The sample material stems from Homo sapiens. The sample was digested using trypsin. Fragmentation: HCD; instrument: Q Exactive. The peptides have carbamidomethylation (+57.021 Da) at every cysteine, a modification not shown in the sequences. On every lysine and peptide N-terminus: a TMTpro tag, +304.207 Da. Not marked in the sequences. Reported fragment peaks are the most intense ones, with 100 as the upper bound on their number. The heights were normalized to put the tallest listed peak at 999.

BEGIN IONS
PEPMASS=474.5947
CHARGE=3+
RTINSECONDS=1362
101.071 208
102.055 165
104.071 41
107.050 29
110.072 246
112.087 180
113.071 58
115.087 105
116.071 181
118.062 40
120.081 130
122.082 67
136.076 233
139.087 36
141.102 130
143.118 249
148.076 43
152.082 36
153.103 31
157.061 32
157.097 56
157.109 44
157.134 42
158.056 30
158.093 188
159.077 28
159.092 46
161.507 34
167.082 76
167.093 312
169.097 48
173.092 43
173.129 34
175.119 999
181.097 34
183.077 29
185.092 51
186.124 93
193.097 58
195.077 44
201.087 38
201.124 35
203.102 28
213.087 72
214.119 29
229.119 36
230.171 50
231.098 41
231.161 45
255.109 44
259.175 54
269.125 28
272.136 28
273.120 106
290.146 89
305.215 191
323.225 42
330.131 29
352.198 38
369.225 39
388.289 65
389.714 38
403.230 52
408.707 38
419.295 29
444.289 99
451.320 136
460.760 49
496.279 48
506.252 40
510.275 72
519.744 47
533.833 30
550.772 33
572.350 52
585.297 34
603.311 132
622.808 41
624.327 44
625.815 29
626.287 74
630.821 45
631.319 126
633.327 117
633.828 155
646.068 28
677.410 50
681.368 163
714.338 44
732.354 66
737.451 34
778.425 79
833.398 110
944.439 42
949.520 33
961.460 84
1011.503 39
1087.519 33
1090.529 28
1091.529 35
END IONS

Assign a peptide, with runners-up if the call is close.
RQTEEAIDR, probability 99%

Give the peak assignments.
175.119 (y1); 101.071 (imm(Q)); 305.215 (intact tag); 158.093 (y1-17); 112.087 (imm(R-17)); 102.055 (imm(E)); 603.311 (y5); 833.398 (y7); 273.120 (y2-17); 290.146 (y2); 961.460 (y8); 510.275 (b6^2); 732.354 (y6); 403.230 (y3); 572.350 (b2-17); 231.161 (b1^2); 157.109 (y1-18); 714.338 (y6-18); 624.327 (b8^2); 944.439 (y8-17); 585.297 (y5-18); 330.131 (int(EEA)); 272.136 (y2-18)

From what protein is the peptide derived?
Dermatan-sulfate epimerase (DSE, Q9UL01), residues 784 to 792.

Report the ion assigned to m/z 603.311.
That's y5 at m/z 603.311, in other words the last 5 residues (EAIDR), charge 1+.

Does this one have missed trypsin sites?
Uncut after R1; total 1.